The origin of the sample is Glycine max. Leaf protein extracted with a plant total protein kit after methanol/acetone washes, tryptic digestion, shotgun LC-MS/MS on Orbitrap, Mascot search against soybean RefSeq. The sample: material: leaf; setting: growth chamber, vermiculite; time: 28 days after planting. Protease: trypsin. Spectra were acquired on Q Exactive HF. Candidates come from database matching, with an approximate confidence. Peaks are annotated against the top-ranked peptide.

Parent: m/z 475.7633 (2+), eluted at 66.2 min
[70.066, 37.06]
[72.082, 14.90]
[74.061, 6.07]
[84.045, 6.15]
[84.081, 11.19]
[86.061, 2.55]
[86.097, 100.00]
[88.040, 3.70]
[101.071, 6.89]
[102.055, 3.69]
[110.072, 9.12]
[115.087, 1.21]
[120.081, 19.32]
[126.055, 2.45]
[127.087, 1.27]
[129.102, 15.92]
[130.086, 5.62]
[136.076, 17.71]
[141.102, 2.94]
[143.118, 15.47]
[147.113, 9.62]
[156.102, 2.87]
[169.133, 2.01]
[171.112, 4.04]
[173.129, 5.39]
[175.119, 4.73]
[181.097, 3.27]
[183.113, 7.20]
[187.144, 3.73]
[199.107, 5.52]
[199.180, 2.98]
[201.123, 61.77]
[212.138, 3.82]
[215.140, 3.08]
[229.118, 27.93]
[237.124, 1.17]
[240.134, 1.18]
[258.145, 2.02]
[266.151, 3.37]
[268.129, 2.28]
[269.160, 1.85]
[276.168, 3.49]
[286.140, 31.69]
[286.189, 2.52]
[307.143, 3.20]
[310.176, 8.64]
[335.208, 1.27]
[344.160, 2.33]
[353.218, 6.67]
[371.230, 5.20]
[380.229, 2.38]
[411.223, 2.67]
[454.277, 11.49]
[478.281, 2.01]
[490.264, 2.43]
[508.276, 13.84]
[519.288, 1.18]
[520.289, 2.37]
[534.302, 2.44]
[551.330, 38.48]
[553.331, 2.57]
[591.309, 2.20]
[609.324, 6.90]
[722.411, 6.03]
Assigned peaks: 70.066 Imm-P, 74.061 Imm-T, 84.081 Imm-K-17, 86.097 Imm-L/I, 88.040 a1, 129.102 y1-18, 130.086 y1-17, 136.076 Imm-Y, 147.113 y1, 171.112 internal-TP-28, 181.097 internal-TP-18, 187.144 internal-IT-28, 199.107 internal-TP, 201.123 a2, 215.140 internal-IT, 229.118 b2, 310.176 y2, 411.223 y3, 490.264 y4-18, 508.276 y4, 591.309 y5-18, 609.324 y5, 722.411 y6
Match: DLITPTYK 99%
Mods: none | Precursor error: -0.0 ppm | Explained intensity: 59% | Neutral mass: 949.512 Da | Stretches of unproven order: D1-L2